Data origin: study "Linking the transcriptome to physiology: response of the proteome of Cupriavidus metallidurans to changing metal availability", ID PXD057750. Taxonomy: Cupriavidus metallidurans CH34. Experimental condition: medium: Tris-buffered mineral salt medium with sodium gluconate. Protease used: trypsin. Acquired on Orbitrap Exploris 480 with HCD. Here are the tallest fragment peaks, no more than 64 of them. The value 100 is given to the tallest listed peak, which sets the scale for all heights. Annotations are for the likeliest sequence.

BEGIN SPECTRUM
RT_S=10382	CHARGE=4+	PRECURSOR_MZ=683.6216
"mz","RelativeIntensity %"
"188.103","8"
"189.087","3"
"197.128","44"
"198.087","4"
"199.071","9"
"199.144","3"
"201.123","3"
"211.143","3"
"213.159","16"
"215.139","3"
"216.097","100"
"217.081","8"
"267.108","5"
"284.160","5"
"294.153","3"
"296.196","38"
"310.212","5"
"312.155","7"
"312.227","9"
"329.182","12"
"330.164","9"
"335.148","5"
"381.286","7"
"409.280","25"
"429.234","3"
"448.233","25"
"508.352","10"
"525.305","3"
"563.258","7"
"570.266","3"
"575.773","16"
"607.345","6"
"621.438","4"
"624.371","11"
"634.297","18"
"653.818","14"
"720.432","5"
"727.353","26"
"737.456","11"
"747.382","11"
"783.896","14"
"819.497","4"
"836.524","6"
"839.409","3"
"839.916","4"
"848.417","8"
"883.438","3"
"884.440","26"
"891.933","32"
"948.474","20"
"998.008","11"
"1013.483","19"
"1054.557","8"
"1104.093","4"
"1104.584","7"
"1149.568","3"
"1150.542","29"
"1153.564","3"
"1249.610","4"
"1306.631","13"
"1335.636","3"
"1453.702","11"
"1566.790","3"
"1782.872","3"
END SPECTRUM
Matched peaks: 188.103 a2, 189.087 internal-SE-28, 197.128 internal-PV, 198.087 b2-18, 199.071 b2-17, 199.144 internal-VV, 201.123 internal-IS, 211.143 internal-LP, 213.159 internal-VL, 216.097 b2, 217.081 internal-SE, 267.108 internal-HE, 294.153 internal-GVH, 296.196 internal-PVV, 310.212 internal-LPV, 312.155 b3-17, 312.227 internal-VVL, 329.182 b3, 330.164 internal-ISE, 335.148 y2, 409.280 internal-LPVV, 429.234 internal-VISE, 448.233 y3, 508.352 internal-PVVLV, 525.305 b5, 563.258 y4, 575.773 y9(2+), 607.345 b6-17, 624.371 b6, 634.297 y5, 653.818 y11(2+), 720.432 b7-17, 727.353 y12(2+), 737.456 b7, 747.382 y6, 783.896 y13(2+), 819.497 b8-17, 836.524 b8, 839.409 y14-18(2+), 839.916 y14-18(2+)+i, 848.417 y14(2+), 884.440 y7, 891.933 y15(2+), 948.474 y16(2+), 998.008 y17(2+), 1013.483 y8, 1054.557 y18(2+), 1104.093 y19(2+), 1150.542 y9, 1249.610 y10, 1306.631 y11, 1453.702 y12, 1566.790 y13, 1782.872 y15
Best match: TNLPVVLVISEIFGVHEHIADIC[Carbamidomethyl]R
Posterior probability: 99%
PTMs: carbamidomethylation on C23
Chemical formula: C123H199N33O35S
Mass error: +1.7 ppm
Share of listed intensity explained: 95%
Cleavages seen: 20 of 23
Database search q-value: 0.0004
Neutral mass: 2730.457 Da
Order not fixed by the main ion series: T1-N2, P4-V5, C23-R24